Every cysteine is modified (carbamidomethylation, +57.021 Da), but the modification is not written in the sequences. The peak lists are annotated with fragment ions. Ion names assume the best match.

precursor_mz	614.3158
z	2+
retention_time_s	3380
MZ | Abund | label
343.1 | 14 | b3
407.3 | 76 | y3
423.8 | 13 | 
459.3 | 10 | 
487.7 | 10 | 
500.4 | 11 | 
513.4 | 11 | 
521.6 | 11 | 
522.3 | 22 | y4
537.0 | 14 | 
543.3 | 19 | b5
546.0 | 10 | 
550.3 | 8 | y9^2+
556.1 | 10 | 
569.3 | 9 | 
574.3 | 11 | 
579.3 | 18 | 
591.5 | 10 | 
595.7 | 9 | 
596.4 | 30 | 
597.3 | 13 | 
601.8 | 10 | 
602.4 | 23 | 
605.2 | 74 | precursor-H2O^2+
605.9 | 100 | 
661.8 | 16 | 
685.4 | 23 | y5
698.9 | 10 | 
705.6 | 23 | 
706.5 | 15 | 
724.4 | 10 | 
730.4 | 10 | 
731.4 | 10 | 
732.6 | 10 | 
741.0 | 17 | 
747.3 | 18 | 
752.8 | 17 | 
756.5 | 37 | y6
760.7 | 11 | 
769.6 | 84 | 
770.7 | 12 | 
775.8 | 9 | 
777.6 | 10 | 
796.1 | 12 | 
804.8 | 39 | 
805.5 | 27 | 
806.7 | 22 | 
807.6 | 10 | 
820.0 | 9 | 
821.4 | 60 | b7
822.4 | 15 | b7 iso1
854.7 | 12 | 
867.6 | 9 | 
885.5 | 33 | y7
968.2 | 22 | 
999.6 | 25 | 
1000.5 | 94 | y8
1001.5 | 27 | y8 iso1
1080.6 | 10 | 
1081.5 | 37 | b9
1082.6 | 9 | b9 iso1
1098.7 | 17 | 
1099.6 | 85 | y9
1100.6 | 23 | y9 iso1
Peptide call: KVDEAYN[Deamidated]FLK
Match confidence: 99%
Formula: C57H86N12O18; Intensity explained: 44%; Cleavages seen: 8 of 9; Measured neutral mass: 1226.617 Da; Order not shown by the fragments: F8-L9

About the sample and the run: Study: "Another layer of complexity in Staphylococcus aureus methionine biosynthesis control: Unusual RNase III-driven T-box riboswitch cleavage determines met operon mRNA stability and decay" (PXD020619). The biological source of the sample is Staphylococcus aureus subsp. aureus str. Newman. Sample details: strain: Newman; material: cells; medium: chemically defined medium without methionine; treatment: methionine addition after methionine deprivation; dose: 10 mM methionine; time: 240 min after methionine addition; method: Orbitrap Elite, label-free. The proteins were cleaved with trypsin. Ion dissociation was performed by CID. The fragment scans are low resolution (about ±0.5 m/z).